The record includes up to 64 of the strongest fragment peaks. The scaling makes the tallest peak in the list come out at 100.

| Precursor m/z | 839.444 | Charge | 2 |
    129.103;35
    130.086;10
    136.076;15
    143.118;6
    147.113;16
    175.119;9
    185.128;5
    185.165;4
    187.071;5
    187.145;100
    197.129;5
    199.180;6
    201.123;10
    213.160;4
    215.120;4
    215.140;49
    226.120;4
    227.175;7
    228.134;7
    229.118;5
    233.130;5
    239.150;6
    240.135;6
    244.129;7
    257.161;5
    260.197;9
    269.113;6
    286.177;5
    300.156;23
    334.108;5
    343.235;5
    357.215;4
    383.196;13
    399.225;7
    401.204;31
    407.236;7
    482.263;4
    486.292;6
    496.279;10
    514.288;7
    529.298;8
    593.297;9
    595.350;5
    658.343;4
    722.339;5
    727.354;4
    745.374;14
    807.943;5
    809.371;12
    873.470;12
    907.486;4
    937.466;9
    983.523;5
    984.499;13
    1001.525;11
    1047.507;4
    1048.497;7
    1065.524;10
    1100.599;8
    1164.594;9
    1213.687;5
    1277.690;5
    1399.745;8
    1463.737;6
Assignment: TIADLVQKSEGEM[Oxidation]LK - almost certain, 99%
Modifications: oxidation on M13 | Molecular formula: C71H124N18O26S | Theoretical neutral mass: 1676.8655 Da | Cleavages seen: 12 of 14 | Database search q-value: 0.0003 | Species: Nitrospira moscoviensis | Observed mass: 1676.873 Da | Order taken from the database: T1-I2, G11-E12
Peak identities: 129.10 [y1-H2O+] | 130.09 [y1-NH3+] | 147.11 [y1+] | 185.13 [int. IA] | 185.17 [int. LV-CO] | 187.07 [int. AD] | 187.15 [a2+] | 197.13 [b2-H2O+] | 201.12 [int. DL-CO] | 213.16 [int. LV] | 215.14 [b2+] | 228.13 [int. VQ] | 229.12 [int. DL] | 257.16 [int. QK] | 260.20 [y2+] | 286.18 [b3+] | 300.16 [int. IAD] | 334.11 [int. GEM[Oxidation]] | 343.24 [y3-CH4SO+] | 383.20 [b4-H2O+] | 399.23 [int. ADLV] | 401.20 [b4+] | 407.24 [y3+] | 486.29 [a5+] | 496.28 [b5-H2O+] | 514.29 [b5+] | 529.30 [y5-CH4SO+] | 593.30 [y5+] | 595.35 [b6-H2O+] | 658.34 [y6-CH4SO+] | 722.34 [y6+] | 745.37 [y7-CH4SO+] | 809.37 [y7+] | 873.47 [y8-CH4SO+] | 937.47 [y8+] | 1001.53 [y9-CH4SO+] | 1047.51 [y9-H2O+] | 1048.50 [y9-NH3+] | 1065.52 [y9+] | 1100.60 [y10-CH4SO+] | 1164.59 [y10+] | 1213.69 [y11-CH4SO+] | 1277.69 [y11+] | 1399.75 [y13-CH4SO+] | 1463.74 [y13+]

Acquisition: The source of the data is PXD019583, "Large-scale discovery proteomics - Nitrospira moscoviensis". Sample source (organism): Nitrospira moscoviensis. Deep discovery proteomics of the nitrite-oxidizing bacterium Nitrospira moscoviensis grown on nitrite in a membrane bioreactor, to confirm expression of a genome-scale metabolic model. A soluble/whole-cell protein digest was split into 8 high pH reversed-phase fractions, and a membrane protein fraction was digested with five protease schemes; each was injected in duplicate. Conditions of this sample: strain: M-1; genome: NZ_CP011801.1; material: cells; medium: NOB mineral salts medium with nitrite; setting: membrane bioreactor, steady state; extract: membrane protein fraction (DDM solubilised). The peptides result from digestion with trypsin. MS used: Q Exactive.